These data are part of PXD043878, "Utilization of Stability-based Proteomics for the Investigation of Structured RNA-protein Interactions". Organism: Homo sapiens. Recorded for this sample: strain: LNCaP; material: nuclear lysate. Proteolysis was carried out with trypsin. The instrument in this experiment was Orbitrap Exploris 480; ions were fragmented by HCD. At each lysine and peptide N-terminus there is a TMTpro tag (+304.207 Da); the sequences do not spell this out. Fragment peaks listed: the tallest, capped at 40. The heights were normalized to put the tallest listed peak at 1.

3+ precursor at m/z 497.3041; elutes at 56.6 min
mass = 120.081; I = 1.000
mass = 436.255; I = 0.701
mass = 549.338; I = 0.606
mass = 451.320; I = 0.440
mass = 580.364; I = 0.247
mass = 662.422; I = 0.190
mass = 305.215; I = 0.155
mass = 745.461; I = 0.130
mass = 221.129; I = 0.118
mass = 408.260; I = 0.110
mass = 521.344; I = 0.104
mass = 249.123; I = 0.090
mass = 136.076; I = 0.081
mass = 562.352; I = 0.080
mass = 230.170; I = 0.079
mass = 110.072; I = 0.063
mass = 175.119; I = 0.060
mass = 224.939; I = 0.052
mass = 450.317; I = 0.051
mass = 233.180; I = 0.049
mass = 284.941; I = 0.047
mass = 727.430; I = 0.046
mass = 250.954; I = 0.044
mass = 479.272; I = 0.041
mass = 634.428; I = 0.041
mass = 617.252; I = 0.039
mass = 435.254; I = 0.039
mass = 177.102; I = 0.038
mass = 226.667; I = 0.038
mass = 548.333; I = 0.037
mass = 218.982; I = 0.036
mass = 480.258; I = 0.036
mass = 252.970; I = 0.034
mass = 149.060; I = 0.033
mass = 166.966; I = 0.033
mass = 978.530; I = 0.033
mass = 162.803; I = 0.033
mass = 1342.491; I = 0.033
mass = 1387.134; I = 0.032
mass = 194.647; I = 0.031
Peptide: MILTFEK
Certainty: 0.99
Formula: C57[13C]14H118N10[15N]4O17S | Error: +2.2 ppm | Backbone bonds with an ion: 6 of 6 | From protein: Beta-catenin-like protein 1 (CTNNBL1, Q8WYA6) | Location: 85-91 | Protein's organism: Homo sapiens | Observed mass: 1488.890 Da | Stretches of unproven order: none
Labelled peaks:
| m/z | ion |
|---|---|
| 120.081 | imm(F) |
| 221.129 | int TF-CO |
| 249.123 | int TF |
| 305.215 | cleaved tag |
| 408.260 | a1 |
| 436.255 | b1 |
| 451.320 | y1 |
| 521.344 | a2 |
| 549.338 | b2 |
| 562.352 | y2-H2O |
| 580.364 | y2 |
| 634.428 | a3 |
| 662.422 | b3 |
| 727.430 | y3 |
| 745.461 | b4-H2O |